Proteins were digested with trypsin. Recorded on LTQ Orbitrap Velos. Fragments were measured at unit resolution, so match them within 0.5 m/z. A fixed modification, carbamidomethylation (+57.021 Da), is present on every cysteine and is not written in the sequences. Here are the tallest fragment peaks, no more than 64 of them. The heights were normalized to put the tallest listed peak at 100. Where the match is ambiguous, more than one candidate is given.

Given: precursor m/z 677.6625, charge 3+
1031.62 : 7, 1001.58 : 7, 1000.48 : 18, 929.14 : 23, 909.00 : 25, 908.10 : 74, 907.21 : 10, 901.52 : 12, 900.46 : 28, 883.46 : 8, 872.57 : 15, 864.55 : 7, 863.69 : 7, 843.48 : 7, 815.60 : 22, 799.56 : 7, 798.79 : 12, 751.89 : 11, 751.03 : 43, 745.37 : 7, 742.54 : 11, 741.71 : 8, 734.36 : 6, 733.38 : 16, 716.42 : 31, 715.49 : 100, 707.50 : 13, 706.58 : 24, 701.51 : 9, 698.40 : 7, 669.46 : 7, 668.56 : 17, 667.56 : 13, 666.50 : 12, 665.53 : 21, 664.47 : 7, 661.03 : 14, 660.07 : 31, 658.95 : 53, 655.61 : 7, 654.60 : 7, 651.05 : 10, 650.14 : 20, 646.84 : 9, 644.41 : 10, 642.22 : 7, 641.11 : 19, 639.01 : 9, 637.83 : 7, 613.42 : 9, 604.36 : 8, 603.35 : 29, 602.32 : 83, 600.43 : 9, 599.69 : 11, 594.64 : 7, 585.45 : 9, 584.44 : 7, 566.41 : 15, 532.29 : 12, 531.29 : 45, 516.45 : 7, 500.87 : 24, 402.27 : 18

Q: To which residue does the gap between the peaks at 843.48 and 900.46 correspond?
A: Gap: 56.98 | Match: glycine (G) | Residue mass: 57.02

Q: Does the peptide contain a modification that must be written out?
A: Modifications to report: none.

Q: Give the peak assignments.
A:
715.49	y6 or b13++
602.32	y5
658.95	b12++
531.29	y4
751.03	b14++
603.35	y5 isotope
900.46	y8
500.87	b9++
929.14	b17++ or y17-H2O++
815.60	b15++
402.27	y3
1000.48	b9
872.57	b16++ or y16-H2O++
566.41	b10++
901.52	y8 isotope
532.29	y4 isotope
613.42	b5
883.46	y8-NH3
843.48	y7
698.40	y6-NH3
516.45	y9++
637.83	y11++
1031.62	y9
1001.58	b9 isotope

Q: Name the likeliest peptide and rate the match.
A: RIDVEGSNEMGQLAENLR
Chance of being right: 99%

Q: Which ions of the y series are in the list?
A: y3, y4, y5, y7, y8, y9 and y11.

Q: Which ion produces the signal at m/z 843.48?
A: Identity of m/z 843.48: y7 - the last 7 residues (QLAENLR), charge 1+.